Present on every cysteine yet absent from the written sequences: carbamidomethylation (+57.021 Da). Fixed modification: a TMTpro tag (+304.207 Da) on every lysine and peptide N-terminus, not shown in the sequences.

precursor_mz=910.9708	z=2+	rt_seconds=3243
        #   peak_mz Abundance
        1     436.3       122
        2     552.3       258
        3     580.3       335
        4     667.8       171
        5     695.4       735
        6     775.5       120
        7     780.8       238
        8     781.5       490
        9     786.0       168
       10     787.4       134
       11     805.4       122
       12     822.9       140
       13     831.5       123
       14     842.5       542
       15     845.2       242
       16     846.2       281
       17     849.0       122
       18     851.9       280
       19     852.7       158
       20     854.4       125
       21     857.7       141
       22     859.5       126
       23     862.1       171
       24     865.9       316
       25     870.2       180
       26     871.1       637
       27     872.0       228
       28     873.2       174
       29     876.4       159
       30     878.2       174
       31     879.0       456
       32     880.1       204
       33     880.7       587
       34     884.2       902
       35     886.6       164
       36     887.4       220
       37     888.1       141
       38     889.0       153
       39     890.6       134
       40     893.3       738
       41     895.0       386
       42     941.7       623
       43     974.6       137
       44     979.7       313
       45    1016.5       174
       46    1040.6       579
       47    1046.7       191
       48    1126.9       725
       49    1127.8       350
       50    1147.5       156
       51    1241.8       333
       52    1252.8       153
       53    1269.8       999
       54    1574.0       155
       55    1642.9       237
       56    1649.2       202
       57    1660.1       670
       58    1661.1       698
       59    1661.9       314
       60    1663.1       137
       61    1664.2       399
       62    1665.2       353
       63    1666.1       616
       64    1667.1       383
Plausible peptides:
1. CDDFVVNDTK [0.99]
Mods: only the fixed ones
Elemental formula: C66[13C]14H127N15[15N]4O26S
Calculated mass: 1819.9271 Da
Intensity explained: 31%
Backbone bonds with an ion: 6 of 9
Protein: Ubiquitin carboxyl-terminal hydrolase 3 (USP3, Q9Y6I4)
Species: Homo sapiens
Precursor neutral mass: 1819.927 Da
Stretches of unproven order: C1-D2, N7-D8, T9-K10
Fragment annotation: a2 or y2 = 552.3, b2 = 580.3, b3 = 695.4, y4 = 781.5, b4 = 842.5, y5 = 880.7, y6 = 979.7, b6 = 1040.6, y7 = 1126.9, y7 13C = 1127.8, y8 = 1241.8, b8 = 1269.8

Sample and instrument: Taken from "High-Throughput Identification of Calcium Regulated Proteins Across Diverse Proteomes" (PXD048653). This sample is of Homo sapiens origin. Experimental condition: strain: HEK293T; material: cell lysate, soluble fraction after heating; treatment: thermal gradient 42-62 °C (PISA). The protease here was trypsin. The fragmentation method was CID, and the measurements were made on Orbitrap Eclipse. Low-resolution MS/MS; allow 0.5 m/z on fragment masses.